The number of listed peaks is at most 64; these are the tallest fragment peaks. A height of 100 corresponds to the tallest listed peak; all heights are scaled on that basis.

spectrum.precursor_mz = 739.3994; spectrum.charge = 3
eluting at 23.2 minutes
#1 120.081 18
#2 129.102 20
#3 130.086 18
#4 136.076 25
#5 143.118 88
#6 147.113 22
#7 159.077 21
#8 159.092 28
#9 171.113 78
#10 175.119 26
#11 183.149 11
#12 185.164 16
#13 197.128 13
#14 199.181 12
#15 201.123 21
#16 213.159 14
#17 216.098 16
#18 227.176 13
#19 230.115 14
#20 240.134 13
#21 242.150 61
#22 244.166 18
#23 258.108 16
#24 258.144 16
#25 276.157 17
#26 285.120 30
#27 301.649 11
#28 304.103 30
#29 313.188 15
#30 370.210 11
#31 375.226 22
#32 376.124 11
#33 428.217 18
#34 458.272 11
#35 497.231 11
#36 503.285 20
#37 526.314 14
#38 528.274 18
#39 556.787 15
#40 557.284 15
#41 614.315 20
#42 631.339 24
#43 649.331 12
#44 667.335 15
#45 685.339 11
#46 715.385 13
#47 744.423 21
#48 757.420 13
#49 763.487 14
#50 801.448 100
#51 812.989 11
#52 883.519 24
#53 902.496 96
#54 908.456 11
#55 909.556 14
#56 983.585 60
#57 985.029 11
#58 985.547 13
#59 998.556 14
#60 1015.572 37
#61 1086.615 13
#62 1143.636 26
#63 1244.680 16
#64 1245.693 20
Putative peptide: AVAADGTVTSVTGALTGLQQVEK (prob. 0.99)
Modifications: none
Explained intensity: 61%
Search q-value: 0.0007
Precursor neutral mass: 2215.176 Da
Order not fixed by the main ion series: A1-V2, G6-V8, T9-V11
Assigned peaks:
mz,ion
129.10,y1-18
130.09,y1-17
143.12,a2
147.11,y1
159.08,internal GT
171.11,b2
201.12,internal TV
230.12,internal TGA
242.15,b3
258.11,internal AAD
258.14,y2-18
276.16,y2
313.19,b4
370.21,internal LQQ
375.23,y3
428.22,b5
503.29,y4
614.32,y5-17
631.34,y5
667.34,b8-18
685.34,b8
744.42,y6
757.42,y15-18(2+)
801.45,y7
902.50,y8
998.56,y9-17
1015.57,y9
1086.62,y10
1143.64,y11
1244.68,y12
1245.69,y12+i

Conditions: enzyme=trypsin. Run on Q Exactive HF, fragmented with HCD.